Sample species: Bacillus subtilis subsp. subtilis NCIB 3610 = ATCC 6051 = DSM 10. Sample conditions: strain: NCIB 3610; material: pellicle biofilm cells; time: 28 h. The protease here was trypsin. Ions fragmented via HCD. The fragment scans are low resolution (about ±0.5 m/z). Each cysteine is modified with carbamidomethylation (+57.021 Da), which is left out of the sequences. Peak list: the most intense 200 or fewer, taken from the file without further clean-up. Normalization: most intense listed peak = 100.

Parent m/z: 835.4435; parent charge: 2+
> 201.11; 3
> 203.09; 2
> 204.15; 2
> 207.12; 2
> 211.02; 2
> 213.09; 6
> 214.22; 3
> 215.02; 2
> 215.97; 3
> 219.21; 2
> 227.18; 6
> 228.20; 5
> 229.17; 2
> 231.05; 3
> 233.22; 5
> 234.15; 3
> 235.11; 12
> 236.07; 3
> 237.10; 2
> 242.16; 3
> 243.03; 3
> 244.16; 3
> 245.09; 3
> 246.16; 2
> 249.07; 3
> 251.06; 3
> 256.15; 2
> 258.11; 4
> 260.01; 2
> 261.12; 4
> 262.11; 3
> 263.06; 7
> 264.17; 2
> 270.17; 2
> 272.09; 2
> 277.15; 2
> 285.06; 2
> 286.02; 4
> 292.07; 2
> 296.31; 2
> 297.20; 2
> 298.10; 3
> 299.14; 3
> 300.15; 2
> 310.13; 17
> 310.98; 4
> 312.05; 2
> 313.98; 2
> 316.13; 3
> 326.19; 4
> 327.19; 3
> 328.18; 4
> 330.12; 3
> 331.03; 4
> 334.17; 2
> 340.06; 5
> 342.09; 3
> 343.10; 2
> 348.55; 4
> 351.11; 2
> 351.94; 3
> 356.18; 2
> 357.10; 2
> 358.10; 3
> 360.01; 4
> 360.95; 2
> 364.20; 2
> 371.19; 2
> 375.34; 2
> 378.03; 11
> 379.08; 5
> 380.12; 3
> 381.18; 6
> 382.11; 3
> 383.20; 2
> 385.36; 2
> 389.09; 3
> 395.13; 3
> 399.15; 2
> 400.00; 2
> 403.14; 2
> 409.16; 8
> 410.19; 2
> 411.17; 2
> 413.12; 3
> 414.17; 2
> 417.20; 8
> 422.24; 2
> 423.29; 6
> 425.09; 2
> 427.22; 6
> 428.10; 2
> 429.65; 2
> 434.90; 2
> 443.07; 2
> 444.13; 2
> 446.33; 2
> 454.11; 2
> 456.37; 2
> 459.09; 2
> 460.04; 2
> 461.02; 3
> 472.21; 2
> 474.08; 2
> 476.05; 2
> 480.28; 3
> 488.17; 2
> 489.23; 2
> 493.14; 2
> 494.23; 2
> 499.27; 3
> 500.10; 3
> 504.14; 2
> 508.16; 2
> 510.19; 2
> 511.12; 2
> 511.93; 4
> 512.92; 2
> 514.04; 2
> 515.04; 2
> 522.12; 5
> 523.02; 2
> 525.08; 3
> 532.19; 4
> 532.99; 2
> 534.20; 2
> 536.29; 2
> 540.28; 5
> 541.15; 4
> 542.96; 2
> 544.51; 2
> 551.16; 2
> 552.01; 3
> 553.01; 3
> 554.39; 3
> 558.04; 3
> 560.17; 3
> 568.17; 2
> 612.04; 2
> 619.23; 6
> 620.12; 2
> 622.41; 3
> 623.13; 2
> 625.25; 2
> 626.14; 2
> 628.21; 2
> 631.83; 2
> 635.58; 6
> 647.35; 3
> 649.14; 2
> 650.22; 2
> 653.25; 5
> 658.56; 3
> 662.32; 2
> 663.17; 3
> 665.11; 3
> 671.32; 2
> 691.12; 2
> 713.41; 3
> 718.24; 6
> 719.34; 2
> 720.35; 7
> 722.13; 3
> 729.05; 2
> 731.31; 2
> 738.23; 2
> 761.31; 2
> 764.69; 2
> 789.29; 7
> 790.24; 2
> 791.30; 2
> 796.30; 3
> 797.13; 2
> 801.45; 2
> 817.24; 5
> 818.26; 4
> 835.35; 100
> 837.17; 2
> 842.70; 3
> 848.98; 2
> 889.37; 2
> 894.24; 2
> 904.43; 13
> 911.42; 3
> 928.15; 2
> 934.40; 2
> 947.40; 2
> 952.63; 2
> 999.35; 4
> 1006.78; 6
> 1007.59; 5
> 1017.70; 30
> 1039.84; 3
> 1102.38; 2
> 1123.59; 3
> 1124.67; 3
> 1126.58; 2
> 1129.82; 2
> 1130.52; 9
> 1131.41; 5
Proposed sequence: ETPVLILDAVSDQNR (prob. 50%); else ETPVLLLDAVSDQNR (prob. 50%)
Leucine and isoleucine cannot be told apart here.
Measured neutral mass: 1668.872 Da
Peak identities, taking the likeliest candidate: a2 203.09 | b2-H2O 213.09 | b2 231.05 | y2-NH3 272.09 | b3-H2O 310.13 | b3 328.18 | b4-H2O 409.16 | b4-H2O 13C 410.19 | y3 417.20 | b4 427.22 | b4 13C 428.10 | y4 532.19 | b5 540.28 | y5 619.23 | y5 13C 620.12 | y6 718.24 | y6 13C 719.34 | y7 789.29 | y7 13C 790.24 | y8 904.43 | y9 1017.70 | y10 1130.52 | y10 13C 1131.41